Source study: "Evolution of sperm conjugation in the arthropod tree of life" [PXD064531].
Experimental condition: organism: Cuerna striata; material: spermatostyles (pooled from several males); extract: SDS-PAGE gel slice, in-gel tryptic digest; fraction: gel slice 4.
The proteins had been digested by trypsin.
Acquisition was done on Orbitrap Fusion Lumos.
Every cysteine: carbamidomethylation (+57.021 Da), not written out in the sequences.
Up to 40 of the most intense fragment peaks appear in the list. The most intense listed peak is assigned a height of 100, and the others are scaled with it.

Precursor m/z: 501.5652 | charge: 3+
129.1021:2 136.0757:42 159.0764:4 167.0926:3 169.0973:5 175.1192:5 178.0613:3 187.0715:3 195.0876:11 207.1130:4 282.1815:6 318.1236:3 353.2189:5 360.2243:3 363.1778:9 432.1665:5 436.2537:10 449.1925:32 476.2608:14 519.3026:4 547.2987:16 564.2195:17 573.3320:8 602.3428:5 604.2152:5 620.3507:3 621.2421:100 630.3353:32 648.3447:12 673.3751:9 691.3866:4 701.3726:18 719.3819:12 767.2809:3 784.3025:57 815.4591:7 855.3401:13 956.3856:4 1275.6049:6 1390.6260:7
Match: GHPALATAYGDNCR, confident
PTMs: only the fixed ones
Elemental formula: C62H95N21O21S
Calculated mass: 1501.6732 Da
Source protein: Uncharacterized protein (g.17744, A0A1B6F1K6)
Precursor neutral mass: 1501.674 Da
Order not fixed by the main ion series: G1-H2, P3-A4, N12-C13
Peaks accounted for: {"y1": 175.1192, "y3": 449.1925, "y4": 564.2195, "y5": 621.2421, "y6": 784.3025, "y7": 855.3401, "y8": 956.3856, "b2": 195.0876, "b4": 363.1778, "b5": 476.2608, "b6": 547.2987, "b7": 648.3447, "b8": 719.3819, "y2-NH3": 318.1236, "y3-NH3": 432.1665, "y5-NH3": 604.2152, "y6-NH3": 767.2809, "b7-H2O": 630.3353, "b8-H2O": 701.3726, "a2": 167.0926, "a6": 519.3026, "a7": 620.3507, "a8": 691.3866, "int PA": 169.0973, "int PAL": 282.1815, "int PALA": 353.2189, "imm Y": 136.0757}